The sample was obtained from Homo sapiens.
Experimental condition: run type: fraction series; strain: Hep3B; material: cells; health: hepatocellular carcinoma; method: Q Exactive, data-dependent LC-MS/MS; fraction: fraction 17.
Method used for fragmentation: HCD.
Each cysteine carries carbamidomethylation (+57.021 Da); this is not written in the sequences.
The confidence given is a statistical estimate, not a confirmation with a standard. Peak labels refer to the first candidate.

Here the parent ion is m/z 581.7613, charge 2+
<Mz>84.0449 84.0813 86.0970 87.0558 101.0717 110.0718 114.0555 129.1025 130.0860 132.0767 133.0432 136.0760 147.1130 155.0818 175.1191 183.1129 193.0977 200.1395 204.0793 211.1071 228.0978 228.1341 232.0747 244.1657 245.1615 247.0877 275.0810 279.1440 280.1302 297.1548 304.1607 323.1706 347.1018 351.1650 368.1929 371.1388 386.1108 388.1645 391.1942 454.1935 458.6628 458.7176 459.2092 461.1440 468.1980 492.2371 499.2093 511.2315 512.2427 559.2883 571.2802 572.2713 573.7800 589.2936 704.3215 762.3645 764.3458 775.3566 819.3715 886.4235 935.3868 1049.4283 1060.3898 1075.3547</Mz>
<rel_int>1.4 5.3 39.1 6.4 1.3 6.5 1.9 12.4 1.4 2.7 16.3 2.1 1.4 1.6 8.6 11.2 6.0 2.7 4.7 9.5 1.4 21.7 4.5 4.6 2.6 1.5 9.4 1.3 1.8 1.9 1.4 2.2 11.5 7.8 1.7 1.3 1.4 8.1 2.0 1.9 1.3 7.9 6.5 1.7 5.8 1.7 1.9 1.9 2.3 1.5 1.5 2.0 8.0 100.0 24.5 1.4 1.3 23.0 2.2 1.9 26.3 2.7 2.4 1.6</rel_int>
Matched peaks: 175.1191 [y1 +R], 304.1607 [y2 +E], 391.1942 [y3 +S], 492.2371 [y4 +T], 589.2936 [y5 +P], 704.3215 [y6 +D], 775.3566 [y7 +A], 935.3868 [y8 +C], 468.1980 [y8(2+)], 1049.4283 [y9 +N], 228.1341 [b2 +LN], 388.1645 [b3 +C], 571.2802 [y5-18], 572.2713 [y5-17], 211.1071 [b2-17], 371.1388 [b3-17], 200.1395 [a2], 204.0793 [CA-28 internal], 232.0747 [CA internal], 247.0877 [NC-28 internal], 275.0810 [NC internal], 347.1018 [CAD internal], 461.1440 [NCAD internal], 84.0449 [imm E-18], 86.0970 [imm L/I], 87.0558 [imm N], 133.0432 [imm C(cam)]
Ranking:
  LNCADPTSER (99%)
Mods: only the fixed ones; Monoisotopic mass: 1161.5084 Da; Precursor mass error: -0.3 ppm; Share of listed intensity explained: 73%; Source protein: Tyrosine-protein phosphatase non-receptor type 11 (PTPN11, Q06124); Residues: 102-111; Measured neutral mass: 1161.508 Da